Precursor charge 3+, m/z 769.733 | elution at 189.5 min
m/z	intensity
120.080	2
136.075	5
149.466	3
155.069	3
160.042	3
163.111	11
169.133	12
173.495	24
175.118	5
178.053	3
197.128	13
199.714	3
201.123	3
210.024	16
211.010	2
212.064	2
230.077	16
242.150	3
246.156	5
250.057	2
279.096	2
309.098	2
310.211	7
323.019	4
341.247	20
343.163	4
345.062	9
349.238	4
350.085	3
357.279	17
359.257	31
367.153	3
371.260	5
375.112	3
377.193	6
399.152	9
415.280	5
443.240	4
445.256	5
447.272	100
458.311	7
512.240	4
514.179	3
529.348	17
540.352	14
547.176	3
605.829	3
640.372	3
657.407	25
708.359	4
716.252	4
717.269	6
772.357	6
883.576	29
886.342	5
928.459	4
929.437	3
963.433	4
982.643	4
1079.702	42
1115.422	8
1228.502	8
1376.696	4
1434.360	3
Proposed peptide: DNLGSDDPEGDIPVLLQAVLAR
How sure: confident, 99%
Next best: n/a
Mods: none
Bond coverage: 12 of 21
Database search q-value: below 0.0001
Source protein: Nipped-B-like protein (Nipbl, Q6KCD5)
Species: Mus musculus
Measured neutral mass: 2306.177 Da
Fragment matches: y1 at 175.118, b2-H2O at 212.064, b2 at 230.077, y2 at 246.156, int IPV at 310.211, b3 at 343.163, int DPEG at 399.152, y4 at 458.311, int PEGDI at 512.240, y5 at 529.348, y10^2+ at 540.352, y6-NH3 at 640.372, y6 at 657.407, b7 at 717.269, y8 at 883.576, y9 at 982.643, y10 at 1079.702, b11 at 1115.422, b12 at 1228.502

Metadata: In terms of species, the sample is from Mus musculus. Proteins were cut into peptides with trypsin. Instrument used: Orbitrap Fusion Lumos. Fragmentation used: HCD.